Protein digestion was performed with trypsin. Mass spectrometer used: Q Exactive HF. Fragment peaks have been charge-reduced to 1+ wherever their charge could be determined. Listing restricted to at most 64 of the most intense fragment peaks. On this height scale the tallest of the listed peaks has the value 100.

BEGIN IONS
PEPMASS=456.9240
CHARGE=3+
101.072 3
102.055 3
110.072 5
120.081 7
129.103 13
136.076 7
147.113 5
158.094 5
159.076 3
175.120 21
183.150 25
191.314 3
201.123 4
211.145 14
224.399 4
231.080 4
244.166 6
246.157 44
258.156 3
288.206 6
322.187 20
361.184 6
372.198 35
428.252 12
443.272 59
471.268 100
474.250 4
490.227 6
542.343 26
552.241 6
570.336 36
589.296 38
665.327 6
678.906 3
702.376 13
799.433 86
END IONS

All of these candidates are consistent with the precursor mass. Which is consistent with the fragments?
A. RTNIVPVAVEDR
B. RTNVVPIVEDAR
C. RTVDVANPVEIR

Final answer: B, RTNVVPIVEDAR.

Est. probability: 99%
Peak labels: 175.120 y1; 246.157 y2; 361.184 y3; 490.227 y4; 589.296 y5; 702.376 y6; 799.433 y7; 258.156 b2; 372.198 b3; 471.268 b4; 570.336 b5; 158.094 y1-NH3; 443.272 a4; 542.343 a5; 183.150 internal-PI-CO; 211.145 internal-PI; 102.055 E immonium